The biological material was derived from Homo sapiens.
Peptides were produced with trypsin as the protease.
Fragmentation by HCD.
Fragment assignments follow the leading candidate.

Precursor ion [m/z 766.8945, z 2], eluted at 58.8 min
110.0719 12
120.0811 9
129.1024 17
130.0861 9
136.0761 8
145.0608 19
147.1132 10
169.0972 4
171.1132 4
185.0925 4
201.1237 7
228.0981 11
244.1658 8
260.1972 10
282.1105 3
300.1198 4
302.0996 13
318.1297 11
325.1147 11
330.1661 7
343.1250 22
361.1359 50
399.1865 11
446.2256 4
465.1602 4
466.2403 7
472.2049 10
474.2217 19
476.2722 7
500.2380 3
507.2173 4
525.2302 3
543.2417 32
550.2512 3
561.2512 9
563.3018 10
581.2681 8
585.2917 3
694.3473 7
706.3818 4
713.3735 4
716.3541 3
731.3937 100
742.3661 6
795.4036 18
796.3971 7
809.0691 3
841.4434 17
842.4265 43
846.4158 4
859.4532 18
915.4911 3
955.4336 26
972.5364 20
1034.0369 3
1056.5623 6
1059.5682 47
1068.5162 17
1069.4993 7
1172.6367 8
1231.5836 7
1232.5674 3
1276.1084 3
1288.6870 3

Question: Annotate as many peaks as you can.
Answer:
- y1-H2O, 129.1024
- y1-NH3, 130.0861
- b1, 145.0608
- y1, 147.1132
- int. PA, 169.0972
- int. LS, 201.1237
- b2-H2O, 228.0981
- y2, 260.1972
- int. TDL, 330.1661
- b3-H2O, 343.1250
- b3, 361.1359
- a4, 446.2256
- int. PASTD, 472.2049
- b4, 474.2217
- y4, 476.2722
- b5-H2O, 543.2417
- b5, 561.2512
- y5, 563.3018
- int. PASTDL, 585.2917
- y7, 731.3937
- y8-H2O, 841.4434
- y8-NH3, 842.4265
- y8, 859.4532
- y9, 972.5364
- y10, 1059.5682

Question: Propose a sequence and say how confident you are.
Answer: (carb)-TTDLSIQPASTDLK 0.99

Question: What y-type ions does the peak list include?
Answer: y1, y2, y4, y5, y7, y8, y9 and y10.

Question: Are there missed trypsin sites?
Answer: There are none.